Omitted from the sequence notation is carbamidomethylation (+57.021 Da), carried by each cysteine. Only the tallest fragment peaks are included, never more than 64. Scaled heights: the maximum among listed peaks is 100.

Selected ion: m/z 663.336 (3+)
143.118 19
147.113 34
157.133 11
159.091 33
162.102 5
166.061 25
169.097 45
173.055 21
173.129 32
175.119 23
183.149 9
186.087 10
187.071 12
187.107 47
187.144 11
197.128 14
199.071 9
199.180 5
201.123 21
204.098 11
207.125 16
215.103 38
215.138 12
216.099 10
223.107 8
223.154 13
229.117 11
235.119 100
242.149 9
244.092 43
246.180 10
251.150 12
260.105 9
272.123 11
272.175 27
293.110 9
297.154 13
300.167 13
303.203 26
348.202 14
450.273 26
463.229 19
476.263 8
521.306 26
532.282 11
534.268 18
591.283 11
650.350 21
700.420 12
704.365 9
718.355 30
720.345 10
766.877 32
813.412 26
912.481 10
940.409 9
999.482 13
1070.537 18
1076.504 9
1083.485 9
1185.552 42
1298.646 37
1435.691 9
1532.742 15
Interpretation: VDGALPHIDAWYEAFGVK
Probability correct: 99%
Alternatives: none in contention
Elemental formula: C94H134N22O26
Calculated mass: 1986.9840 Da
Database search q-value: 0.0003
Stretches of unproven order: V1-D2, A4-L5
Marked peaks: 147.113 -> y1; 159.091 -> imm W; 173.055 -> int DG; 187.071 -> int DA; 187.107 -> a2; 201.123 -> int ID-CO; 207.125 -> int PH-CO; 215.103 -> b2; 223.154 -> int HI-CO; 229.117 -> int ID; 235.119 -> int PH; 242.149 -> int GAL; 244.092 -> int DGA; 246.180 -> y2; 251.150 -> int HI; 272.123 -> b3; 303.203 -> y3; 348.202 -> int LPH; 450.273 -> y4; 463.229 -> int PHID; 521.306 -> y5; 534.268 -> int PHIDA; 650.350 -> y6; 718.355 -> y12++; 720.345 -> int PHIDAW; 766.877 -> y13++; 813.412 -> y7; 999.482 -> y8; 1070.537 -> y9; 1185.552 -> y10; 1298.646 -> y11; 1435.691 -> y12; 1532.742 -> y13

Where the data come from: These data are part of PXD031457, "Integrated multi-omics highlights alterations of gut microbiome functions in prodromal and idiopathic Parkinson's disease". The sample: organism: human gut metagenome; material: feces. The digestion used trypsin. Instrument: Q Exactive HF.